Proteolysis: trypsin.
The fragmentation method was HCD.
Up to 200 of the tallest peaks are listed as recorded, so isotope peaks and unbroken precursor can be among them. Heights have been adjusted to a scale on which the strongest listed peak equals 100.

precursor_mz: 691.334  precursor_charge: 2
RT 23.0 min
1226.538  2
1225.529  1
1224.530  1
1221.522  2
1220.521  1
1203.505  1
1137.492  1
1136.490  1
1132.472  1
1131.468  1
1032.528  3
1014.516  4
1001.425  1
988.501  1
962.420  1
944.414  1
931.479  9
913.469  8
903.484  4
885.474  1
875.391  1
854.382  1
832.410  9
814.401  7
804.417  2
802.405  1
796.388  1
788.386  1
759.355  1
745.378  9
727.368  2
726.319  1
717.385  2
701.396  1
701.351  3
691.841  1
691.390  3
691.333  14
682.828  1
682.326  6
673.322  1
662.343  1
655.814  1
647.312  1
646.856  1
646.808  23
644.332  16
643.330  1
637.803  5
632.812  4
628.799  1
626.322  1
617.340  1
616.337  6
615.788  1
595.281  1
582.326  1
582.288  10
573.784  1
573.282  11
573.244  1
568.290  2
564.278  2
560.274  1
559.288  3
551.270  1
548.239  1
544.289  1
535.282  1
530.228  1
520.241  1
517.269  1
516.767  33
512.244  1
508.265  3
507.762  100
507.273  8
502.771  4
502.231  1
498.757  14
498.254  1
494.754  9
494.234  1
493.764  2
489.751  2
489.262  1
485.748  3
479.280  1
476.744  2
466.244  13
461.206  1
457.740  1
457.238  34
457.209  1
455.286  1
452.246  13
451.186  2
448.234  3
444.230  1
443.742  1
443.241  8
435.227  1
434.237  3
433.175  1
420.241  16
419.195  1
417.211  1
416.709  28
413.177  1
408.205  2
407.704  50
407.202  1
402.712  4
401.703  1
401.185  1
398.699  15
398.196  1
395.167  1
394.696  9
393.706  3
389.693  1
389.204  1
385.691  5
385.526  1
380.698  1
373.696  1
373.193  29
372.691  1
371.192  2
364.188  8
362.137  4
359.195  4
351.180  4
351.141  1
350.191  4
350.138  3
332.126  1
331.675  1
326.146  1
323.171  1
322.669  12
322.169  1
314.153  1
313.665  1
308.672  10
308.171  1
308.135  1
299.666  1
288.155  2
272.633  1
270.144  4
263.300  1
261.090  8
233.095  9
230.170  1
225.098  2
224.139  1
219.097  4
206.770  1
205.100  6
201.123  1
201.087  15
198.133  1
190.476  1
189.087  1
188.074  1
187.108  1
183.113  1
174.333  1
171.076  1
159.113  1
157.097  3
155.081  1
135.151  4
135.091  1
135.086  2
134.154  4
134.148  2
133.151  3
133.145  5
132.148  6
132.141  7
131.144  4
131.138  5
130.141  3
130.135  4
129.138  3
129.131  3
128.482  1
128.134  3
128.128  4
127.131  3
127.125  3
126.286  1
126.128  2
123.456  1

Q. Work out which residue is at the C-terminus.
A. Alanine, i.e. A.

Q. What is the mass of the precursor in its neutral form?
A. 1380.653 Da; that is (m/z − 1.00728) times 2.

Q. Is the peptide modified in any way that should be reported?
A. Affirmative: a TMTpro tag on the N-terminus.

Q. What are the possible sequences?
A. [+304.2071]-DSHTSVTMEA (very high)

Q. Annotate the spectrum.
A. 126.128 tag reporter, 127.125 tag reporter, 127.131 tag reporter, 128.128 tag reporter, 128.134 tag reporter, 129.131 tag reporter, 129.138 tag reporter, 130.135 tag reporter, 130.141 tag reporter, 131.138 tag reporter, 131.144 tag reporter, 132.141 tag reporter, 132.148 tag reporter, 133.145 tag reporter, 133.151 tag reporter, 134.148 tag reporter, 134.154 tag reporter, 135.151 tag reporter, 159.113 internal-SV-28, 171.076 internal-TS-18, 183.113 internal-VT-18, 187.108 internal-SV, 189.087 internal-TS, 201.087 y_2-18, 201.123 internal-VT, 205.100 internal-TM-28, 219.097 y_2, 225.098 internal-SH, 233.095 internal-TM, 261.090 internal-ME, 270.144 internal-TSV-18, 288.155 internal-TSV, 308.135 internal-SHT-18, 326.146 internal-SHT, 332.126 y_3-18, 350.138 y_3, 351.141 y_3 13C, 362.137 internal-TME, 389.204 internal-TSVT, 407.704 b_5-18^2, 408.205 b_5-18^2 13C, 413.177 internal-SHTS, 416.709 b_5^2, 417.211 b_5^2 13C, 419.195 internal-SVTM, 420.241 b_1, 433.175 y_4-18, 451.186 y_4, 457.238 b_6-18^2, 457.740 b_6-18^2 13C, 461.206 internal-VTME, 466.244 b_6^2, 479.280 a_2, 489.262 b_2-18, 507.273 b_2, 507.762 b_7-18^2, 508.265 b_7-18^2 13C, 516.767 b_7^2, 517.269 b_7^2 13C, 573.282 b_8-18^2, 573.784 b_8-18^2 13C, 582.288 b_8^2, 616.337 a_3, 617.340 a_3 13C, 626.322 b_3-18, 637.803 b_9-18^2, 644.332 b_3, 646.808 b_9^2, 647.312 b_9^2 13C, 682.326 prec-18^2, 682.828 prec-18^2 13C, 691.333 prec^2, 717.385 a_4, 727.368 b_4-18, 745.378 b_4, 804.417 a_5, 814.401 b_5-18, 832.410 b_5, 875.391 y_8, 903.484 a_6, 913.469 b_6-18, 931.479 b_6, 944.414 y_9-18, 962.420 y_9, 1014.516 b_7-18, 1032.528 b_7

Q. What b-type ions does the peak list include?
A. b1, b2, b3, b4, b5, b6, b7, b8 and b9.

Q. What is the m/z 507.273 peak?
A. m/z 507.273 is labelled b_2, which refers to the first 2 residues (DS), charge 1+.

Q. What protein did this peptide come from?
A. Active breakpoint cluster region-related protein (Abr, Q5SSL4), residues 225 to 234.